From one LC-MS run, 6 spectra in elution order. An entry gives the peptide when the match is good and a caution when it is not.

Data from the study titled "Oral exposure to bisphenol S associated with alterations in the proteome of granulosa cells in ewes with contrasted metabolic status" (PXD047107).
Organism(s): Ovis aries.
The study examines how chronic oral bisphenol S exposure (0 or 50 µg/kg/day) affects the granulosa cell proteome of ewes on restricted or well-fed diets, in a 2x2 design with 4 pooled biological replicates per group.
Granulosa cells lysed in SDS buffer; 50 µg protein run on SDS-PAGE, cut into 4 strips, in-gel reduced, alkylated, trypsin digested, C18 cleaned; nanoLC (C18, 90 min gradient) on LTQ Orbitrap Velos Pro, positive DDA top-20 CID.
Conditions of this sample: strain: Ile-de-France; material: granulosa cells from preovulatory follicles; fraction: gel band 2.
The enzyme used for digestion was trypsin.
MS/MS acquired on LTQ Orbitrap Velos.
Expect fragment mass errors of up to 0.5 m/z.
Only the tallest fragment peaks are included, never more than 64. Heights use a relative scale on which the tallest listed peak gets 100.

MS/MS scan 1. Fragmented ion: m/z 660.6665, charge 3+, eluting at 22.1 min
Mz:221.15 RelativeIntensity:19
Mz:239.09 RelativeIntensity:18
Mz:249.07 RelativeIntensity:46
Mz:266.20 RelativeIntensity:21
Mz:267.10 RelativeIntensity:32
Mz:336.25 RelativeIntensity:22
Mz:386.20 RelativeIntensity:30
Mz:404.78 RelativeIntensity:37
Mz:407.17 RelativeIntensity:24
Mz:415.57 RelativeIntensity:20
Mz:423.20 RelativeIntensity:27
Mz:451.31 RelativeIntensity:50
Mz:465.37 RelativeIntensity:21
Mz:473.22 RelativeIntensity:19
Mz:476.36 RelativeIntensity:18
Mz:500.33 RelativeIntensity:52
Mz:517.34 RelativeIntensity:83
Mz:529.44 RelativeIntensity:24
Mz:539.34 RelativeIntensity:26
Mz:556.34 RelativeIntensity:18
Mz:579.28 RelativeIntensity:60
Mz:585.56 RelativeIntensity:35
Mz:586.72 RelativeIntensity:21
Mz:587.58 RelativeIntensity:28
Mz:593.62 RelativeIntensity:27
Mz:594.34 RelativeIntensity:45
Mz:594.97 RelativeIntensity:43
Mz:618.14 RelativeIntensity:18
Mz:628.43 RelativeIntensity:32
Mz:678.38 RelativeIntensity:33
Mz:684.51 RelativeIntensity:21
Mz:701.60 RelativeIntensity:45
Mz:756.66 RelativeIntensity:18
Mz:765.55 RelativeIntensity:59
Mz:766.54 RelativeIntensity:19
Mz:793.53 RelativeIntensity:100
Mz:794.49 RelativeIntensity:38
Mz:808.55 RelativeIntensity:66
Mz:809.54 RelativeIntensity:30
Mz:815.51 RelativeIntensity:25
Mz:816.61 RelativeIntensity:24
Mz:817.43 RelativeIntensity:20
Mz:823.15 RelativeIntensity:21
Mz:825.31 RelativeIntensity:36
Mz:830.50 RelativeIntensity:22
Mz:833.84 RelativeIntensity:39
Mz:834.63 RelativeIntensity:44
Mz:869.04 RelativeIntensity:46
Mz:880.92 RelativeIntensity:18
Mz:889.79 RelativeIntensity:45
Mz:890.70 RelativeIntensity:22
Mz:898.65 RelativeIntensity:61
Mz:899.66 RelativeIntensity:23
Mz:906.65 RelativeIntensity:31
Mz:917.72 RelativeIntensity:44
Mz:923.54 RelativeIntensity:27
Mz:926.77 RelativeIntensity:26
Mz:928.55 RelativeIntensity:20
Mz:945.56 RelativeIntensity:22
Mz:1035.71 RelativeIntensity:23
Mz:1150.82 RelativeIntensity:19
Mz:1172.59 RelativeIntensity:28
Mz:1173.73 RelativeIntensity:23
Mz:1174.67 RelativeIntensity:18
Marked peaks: 517.34 y4+; 808.55 y6+ +YK; 404.78 y6++; 945.56 y7+ +D(na); 594.34 y9++ +LE; 701.60 y11++ +VD; 765.55 y12++ +K; 833.84 y13++ +H; 898.65 y14++ +E; 451.31 b4+; 579.28 b5+ +K; 678.38 b6+ +V; 793.53 b7+ +D; 906.65 b8+ +L; 1035.71 b9+ +E; 1172.59 b10+ +D(na); 917.72 b15++; 928.55 y7-NH3+; 756.66 y12-H2O++; 794.49 b7+ 13C; 809.54 y6+ 13C; 1173.73 b10+ 13C
Likeliest peptide: ALEHKVDLEDYKNQQK with a sodium ion in place of a proton (+21.982 Da); the site is not settled (0.90)

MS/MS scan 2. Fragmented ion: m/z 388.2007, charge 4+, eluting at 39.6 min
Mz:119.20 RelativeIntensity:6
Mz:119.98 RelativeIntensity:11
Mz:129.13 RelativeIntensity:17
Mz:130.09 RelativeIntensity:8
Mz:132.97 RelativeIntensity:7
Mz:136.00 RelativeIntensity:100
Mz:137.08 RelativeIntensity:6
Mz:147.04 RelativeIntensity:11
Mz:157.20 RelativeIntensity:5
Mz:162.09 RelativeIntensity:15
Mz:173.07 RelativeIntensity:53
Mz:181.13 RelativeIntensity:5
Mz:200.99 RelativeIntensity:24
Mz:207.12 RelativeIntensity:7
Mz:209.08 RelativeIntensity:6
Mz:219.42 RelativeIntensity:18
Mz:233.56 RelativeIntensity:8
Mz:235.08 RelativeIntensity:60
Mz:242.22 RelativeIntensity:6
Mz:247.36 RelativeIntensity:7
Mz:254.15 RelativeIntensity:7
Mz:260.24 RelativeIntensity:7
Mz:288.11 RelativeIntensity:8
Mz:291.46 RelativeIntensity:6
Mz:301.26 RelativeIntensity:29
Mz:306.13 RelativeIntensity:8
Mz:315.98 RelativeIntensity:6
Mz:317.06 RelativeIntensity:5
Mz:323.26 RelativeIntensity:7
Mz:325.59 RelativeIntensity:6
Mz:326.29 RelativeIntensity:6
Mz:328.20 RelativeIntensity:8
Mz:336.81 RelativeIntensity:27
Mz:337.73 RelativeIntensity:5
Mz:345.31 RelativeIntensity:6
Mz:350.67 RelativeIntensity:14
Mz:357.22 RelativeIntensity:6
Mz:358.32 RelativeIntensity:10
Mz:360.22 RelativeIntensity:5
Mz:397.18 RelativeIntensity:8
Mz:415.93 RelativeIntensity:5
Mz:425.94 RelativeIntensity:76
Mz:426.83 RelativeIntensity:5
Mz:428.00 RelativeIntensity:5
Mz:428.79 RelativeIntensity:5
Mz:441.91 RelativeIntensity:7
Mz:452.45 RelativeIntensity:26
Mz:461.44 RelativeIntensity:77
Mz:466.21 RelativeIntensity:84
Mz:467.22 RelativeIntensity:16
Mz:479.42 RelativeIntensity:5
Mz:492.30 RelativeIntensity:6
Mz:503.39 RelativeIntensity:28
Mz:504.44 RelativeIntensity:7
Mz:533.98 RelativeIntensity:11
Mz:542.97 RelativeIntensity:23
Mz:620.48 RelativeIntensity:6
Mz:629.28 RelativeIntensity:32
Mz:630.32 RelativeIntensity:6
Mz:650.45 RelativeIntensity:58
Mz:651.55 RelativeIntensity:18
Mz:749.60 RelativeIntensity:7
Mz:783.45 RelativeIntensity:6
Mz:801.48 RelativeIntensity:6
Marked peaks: 147.04 y1+ +K; 260.24 y2+ +L; 503.39 y4+ +DK; 650.45 y5+ +F; 749.60 y6+ +V; 425.94 y7++ +T; 461.44 y8++ +A; 542.97 y9++ +Y; 235.08 b2+ +PH; 306.13 b3+ +A; 466.21 b4+ +C(cam); 233.56 b4++; 629.28 b5+ +Y; 350.67 b6++ +A; 801.48 b7+ +T; 129.13 y1-H2O+; 242.22 y2-H2O+; 452.45 y8-H2O++; 533.98 y9-H2O++; 207.12 a2+; 119.98 imm. F; 136.00 imm. Y; 467.22 b4+ 13C; 504.44 y4+ 13C; 630.32 b5+ 13C; 651.55 y5+ 13C
Likeliest peptide: PHAC(cam)YATVFDKLK (0.99)

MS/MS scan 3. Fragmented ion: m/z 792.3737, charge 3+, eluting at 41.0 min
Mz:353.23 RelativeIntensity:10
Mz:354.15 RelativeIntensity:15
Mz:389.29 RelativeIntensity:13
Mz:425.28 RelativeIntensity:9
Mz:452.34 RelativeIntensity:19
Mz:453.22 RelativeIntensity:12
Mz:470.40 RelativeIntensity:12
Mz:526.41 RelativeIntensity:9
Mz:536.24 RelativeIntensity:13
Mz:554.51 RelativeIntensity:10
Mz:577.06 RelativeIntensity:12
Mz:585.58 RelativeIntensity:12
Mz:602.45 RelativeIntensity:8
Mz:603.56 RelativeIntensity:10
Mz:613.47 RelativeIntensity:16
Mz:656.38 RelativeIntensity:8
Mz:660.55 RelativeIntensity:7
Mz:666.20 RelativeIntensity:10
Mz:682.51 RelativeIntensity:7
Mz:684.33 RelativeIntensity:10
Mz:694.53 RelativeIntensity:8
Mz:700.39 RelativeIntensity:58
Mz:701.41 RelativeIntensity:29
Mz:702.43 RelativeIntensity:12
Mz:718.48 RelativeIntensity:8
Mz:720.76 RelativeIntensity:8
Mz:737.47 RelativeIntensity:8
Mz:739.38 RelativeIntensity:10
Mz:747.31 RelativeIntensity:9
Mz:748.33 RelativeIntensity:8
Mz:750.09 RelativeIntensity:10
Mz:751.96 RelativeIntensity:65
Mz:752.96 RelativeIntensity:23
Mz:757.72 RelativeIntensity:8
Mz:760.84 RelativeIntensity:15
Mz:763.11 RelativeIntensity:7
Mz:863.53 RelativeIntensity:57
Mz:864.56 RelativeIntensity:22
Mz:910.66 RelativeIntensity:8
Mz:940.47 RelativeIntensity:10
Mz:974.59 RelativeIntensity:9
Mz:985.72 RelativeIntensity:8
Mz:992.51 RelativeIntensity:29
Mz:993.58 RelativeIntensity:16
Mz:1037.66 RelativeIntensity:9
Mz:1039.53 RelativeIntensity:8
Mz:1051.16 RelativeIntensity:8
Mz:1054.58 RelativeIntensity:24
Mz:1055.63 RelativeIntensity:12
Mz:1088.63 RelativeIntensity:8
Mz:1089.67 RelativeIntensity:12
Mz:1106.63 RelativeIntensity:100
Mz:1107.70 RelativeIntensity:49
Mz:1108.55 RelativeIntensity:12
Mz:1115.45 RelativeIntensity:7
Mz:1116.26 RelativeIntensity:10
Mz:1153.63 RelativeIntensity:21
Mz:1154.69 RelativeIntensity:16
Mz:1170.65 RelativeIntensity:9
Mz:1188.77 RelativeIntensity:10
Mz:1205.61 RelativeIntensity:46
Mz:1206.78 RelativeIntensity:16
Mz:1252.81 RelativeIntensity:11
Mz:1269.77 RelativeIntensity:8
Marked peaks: 389.29 y3+ +LEK; 526.41 y4+ +H; 613.47 y5+ +S; 700.39 y6+ +S; 863.53 y7+ +Y; 992.51 y8+ +E; 1106.63 y9+ +N; 1205.61 y10+ +V; 603.56 y10++; 536.24 b9++; 1170.65 b10+ +V; 1269.77 b11+ +V; 682.51 y6-H2O+; 353.23 b3-H2O+; 354.15 b3-NH3+; 452.34 b4-H2O+; 940.47 b8-NH3+; 470.40 b4+ or b8-H2O++; 701.41 y6+ 13C; 864.56 y7+ 13C; 993.58 y8+ 13C; 1107.70 y9+ 13C; 1206.78 y10+ 13C
Likeliest peptide: QNQVKDN(deam)ENVVNEYSSHLEK (0.70); QNQVKDNEN(deam)VVNEYSSHLEK (0.15)
Same sequence; the site is what is uncertain.

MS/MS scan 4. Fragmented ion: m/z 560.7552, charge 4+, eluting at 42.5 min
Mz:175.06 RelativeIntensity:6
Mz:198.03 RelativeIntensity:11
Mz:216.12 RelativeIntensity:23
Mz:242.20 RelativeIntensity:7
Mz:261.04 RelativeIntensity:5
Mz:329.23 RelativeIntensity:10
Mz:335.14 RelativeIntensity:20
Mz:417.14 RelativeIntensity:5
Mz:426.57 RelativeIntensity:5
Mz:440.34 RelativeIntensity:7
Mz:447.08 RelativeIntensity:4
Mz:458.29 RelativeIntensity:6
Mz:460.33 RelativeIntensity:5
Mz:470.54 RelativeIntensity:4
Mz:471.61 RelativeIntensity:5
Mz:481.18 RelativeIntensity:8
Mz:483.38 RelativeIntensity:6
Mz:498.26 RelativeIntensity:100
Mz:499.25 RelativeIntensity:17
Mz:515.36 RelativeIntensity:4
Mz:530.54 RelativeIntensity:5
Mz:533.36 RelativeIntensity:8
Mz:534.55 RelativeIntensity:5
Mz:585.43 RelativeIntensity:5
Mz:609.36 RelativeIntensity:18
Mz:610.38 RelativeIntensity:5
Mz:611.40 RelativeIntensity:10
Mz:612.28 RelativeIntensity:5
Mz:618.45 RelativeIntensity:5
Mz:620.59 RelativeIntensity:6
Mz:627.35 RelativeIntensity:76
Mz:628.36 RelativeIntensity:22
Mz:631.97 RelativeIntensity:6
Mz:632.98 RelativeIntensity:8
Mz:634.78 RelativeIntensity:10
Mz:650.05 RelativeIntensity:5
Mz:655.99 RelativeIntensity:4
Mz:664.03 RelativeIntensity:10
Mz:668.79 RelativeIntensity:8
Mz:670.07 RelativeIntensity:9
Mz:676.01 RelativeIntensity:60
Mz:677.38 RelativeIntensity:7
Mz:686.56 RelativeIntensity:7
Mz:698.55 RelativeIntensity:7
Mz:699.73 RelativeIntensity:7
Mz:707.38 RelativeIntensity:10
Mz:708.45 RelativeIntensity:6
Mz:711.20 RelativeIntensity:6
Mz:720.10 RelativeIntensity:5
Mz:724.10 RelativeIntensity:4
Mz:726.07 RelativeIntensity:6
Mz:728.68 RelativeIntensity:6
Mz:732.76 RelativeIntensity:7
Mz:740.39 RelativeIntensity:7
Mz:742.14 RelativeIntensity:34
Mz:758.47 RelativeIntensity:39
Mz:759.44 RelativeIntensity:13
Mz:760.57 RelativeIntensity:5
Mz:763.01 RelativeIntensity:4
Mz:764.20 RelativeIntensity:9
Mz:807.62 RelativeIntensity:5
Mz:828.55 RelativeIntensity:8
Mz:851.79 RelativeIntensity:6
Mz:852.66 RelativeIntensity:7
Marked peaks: 175.06 y1+ +R; 335.14 y2+ +C(cam); 498.26 y3+ +Y; 758.47 y5+ +ME; 664.03 y10++; 707.38 y11++ +S; 828.55 y13++ +LE; 676.01 y16+++ +IQK; 216.12 b2+ +SK; 329.23 b3+ +I; 585.43 b5+ +QK; 698.55 b6+ +L; 742.14 b13++; 481.18 y3-NH3+; 609.36 y4-H2O+; 627.35 y4+ or b11++; 499.25 y3+ 13C; 610.38 y4-H2O+ 13C; 759.44 y5+ 13C
Likeliest peptide: SKIQKLESDVSTQMEYC(cam)R with a calcium ion in place of two protons (+37.947 Da) (unlocalised) (0.90)

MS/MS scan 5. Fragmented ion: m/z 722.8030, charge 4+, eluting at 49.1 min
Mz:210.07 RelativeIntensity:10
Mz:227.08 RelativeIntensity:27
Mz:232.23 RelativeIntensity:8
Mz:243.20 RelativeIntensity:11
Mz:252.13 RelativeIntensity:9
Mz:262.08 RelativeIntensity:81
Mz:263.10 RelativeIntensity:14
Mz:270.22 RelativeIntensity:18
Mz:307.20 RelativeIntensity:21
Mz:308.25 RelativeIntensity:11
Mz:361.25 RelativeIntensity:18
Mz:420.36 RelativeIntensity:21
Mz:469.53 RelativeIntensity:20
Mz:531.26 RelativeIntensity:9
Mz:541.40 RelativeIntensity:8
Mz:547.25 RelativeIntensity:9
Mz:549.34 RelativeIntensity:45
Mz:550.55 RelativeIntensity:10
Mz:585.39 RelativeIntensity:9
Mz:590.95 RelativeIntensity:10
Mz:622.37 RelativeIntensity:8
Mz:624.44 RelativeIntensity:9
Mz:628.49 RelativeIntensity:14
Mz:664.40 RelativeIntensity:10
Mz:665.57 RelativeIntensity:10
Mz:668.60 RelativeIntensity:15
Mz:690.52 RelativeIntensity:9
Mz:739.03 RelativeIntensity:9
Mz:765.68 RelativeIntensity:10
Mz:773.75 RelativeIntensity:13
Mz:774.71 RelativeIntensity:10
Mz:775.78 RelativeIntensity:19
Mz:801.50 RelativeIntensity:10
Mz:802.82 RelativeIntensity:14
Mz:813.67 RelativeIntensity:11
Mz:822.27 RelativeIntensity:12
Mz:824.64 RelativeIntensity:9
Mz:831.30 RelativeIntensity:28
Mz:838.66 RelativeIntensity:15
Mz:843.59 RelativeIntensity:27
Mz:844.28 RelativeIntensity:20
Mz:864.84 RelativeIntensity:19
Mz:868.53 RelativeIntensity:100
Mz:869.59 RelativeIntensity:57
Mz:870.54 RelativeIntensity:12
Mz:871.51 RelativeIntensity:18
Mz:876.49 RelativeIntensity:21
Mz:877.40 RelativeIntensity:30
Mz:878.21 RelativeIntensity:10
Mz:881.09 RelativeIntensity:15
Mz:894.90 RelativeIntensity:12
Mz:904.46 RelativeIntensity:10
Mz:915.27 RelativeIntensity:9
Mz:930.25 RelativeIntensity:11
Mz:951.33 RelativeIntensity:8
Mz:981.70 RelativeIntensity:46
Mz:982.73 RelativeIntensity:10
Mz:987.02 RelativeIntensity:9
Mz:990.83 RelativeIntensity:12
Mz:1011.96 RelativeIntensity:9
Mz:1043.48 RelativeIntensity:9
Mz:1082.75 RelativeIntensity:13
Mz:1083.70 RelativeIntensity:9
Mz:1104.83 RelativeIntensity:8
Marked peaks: 307.20 y2+ +C(cam)K; 420.36 y3+ +L; 549.34 y4+ +E; 664.40 y5+ +D; 868.53 y7+ +FG; 981.70 y8+ +L; 1082.75 y9+ +T; 262.08 b2+ +TC(cam); 361.25 b3+ +V; 547.25 b5+ +AD; 801.50 b7+ +E(ca)S; 869.59 y7+ 13C; 982.73 y8+ 13C; 1083.70 y9+ 13C
Likeliest peptide: TC(cam)VADESHAGC(cam)DKSLHTLFGDELC(cam)K + a calcium ion in place of two protons (+37.947 Da) (site open) (0.90)

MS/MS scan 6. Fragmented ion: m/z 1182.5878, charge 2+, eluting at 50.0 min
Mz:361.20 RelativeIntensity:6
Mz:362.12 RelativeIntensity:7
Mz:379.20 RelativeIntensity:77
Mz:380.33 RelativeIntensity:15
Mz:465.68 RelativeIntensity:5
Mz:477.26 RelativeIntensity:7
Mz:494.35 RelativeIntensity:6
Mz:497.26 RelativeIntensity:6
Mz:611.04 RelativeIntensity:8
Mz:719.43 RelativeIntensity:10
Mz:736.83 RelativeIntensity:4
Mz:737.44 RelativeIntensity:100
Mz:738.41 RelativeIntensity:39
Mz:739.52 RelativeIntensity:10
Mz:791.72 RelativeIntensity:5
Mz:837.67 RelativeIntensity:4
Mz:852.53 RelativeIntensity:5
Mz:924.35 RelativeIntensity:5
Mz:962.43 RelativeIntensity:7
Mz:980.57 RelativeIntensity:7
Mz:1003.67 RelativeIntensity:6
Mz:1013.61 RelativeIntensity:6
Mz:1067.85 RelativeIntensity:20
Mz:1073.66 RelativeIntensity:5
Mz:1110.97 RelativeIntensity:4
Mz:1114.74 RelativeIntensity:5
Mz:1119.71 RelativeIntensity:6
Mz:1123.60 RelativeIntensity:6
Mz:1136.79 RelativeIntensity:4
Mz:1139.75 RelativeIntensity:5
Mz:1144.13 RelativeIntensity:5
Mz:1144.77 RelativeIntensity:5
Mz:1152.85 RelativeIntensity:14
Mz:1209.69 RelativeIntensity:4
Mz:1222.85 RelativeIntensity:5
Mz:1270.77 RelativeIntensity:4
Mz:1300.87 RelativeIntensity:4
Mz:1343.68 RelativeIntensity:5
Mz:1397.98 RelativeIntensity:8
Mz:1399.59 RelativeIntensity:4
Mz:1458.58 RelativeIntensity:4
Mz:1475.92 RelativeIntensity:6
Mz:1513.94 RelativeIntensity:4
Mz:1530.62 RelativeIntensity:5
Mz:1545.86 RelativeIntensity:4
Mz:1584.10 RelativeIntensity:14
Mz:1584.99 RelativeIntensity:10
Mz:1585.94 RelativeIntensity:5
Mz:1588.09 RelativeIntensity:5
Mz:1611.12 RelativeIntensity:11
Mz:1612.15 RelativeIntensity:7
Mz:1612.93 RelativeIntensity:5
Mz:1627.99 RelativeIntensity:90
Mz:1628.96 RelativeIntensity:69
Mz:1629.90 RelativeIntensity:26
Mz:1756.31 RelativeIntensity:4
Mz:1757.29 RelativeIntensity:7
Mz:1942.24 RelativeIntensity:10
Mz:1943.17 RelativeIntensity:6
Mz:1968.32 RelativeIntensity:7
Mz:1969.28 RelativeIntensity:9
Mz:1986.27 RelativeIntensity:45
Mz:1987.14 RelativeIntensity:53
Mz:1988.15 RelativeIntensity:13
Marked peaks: no assignments
Likeliest peptide: no peptide assigned